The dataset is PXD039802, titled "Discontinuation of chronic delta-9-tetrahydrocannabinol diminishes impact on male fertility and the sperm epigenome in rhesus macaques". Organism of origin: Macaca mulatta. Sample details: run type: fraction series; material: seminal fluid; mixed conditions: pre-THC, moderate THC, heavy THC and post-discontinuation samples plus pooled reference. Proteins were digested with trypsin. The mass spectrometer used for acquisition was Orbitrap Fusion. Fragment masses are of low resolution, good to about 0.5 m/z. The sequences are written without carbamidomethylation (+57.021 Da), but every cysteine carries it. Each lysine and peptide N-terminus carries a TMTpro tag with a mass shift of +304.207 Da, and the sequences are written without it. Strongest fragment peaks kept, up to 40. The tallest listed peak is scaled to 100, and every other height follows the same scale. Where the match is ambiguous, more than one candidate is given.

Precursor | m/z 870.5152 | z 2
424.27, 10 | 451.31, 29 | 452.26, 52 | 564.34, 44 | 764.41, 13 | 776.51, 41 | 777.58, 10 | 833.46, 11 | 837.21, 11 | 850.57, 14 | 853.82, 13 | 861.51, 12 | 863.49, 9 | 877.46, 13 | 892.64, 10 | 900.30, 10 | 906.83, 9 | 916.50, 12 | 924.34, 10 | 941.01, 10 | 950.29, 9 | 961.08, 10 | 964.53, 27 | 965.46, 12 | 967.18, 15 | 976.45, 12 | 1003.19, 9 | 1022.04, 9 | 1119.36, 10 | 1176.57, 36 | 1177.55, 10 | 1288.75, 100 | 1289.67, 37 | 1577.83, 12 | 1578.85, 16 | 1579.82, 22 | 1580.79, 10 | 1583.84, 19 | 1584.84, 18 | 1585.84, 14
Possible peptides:
1. FPSQLSPDLK | 99%
PTMs: only the fixed ones
Chemical formula: C68[13C]14H132N14[15N]4O22
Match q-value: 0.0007
Measured neutral mass: 1739.016 Da
Stretches of unproven order: P2-Q4, P7-D8
Fragment ions:
424.27, 10 [a1] | 451.31, 29 [y1] | 452.26, 52 [b1] | 564.34, 44 [y2] | 764.41, 13 [b4] | 776.51, 41 [y4] | 777.58, 10 [y4 iso1] | 833.46, 11 [unknown] | 837.21, 11 [unknown] | 850.57, 14 [unknown] | 853.82, 13 [unknown] | 861.51, 12 [precursor-18^2+] | 863.49, 9 [y5] | 877.46, 13 [b5] | 892.64, 10 [unknown] | 900.30, 10 [unknown] | 906.83, 9 [unknown] | 916.50, 12 [unknown] | 924.34, 10 [unknown] | 941.01, 10 [unknown] | 950.29, 9 [unknown] | 961.08, 10 [unknown] | 964.53, 27 [b6] | 965.46, 12 [b6 iso1] | 967.18, 15 [unknown] | 976.45, 12 [y6] | 1003.19, 9 [unknown] | 1022.04, 9 [unknown] | 1119.36, 10 [unknown] | 1176.57, 36 [b8] | 1177.55, 10 [b8 iso1] | 1288.75, 100 [y9] | 1289.67, 37 [unknown] | 1577.83, 12 [unknown] | 1578.85, 16 [unknown] | 1579.82, 22 [unknown] | 1580.79, 10 [unknown] | 1583.84, 19 [unknown] | 1584.84, 18 [unknown] | 1585.84, 14 [unknown]